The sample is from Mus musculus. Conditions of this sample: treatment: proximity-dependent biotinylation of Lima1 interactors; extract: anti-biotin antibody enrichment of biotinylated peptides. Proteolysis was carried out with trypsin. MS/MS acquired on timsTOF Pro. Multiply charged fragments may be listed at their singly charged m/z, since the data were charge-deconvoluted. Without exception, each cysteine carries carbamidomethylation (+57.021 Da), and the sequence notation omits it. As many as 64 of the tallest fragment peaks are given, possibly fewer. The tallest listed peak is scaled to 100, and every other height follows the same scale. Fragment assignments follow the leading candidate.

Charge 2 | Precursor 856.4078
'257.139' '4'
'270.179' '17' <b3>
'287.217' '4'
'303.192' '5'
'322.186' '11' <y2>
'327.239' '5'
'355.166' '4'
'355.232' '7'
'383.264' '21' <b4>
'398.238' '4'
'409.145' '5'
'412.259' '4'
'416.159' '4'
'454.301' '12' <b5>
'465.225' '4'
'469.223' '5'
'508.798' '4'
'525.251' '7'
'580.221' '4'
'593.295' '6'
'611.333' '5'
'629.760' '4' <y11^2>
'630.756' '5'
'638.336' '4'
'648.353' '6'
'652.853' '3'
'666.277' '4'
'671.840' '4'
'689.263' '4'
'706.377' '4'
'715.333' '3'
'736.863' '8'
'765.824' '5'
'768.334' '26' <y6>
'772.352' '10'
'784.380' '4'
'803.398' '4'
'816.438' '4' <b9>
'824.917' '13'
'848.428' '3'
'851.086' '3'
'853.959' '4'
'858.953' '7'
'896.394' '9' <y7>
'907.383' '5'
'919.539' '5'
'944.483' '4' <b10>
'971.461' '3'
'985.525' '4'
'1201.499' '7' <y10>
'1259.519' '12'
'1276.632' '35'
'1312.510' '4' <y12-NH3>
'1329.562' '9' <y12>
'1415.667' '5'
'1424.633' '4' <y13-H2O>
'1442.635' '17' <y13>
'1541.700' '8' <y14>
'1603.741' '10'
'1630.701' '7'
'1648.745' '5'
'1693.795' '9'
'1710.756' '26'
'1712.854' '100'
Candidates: {"AVVIAGGTM[+15.9949]QPM[+15.9949]SDFR": "firm"}
PTMs: oxidation on M9 and oxidation on M12 | Chemical formula: C72H118N20O24S2 | Explained intensity: 28% | Bonds covered: 8 of 15 | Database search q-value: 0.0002 | Residues the ladder does not order: A1-V2, G7-M9, P11-D14, F15-R16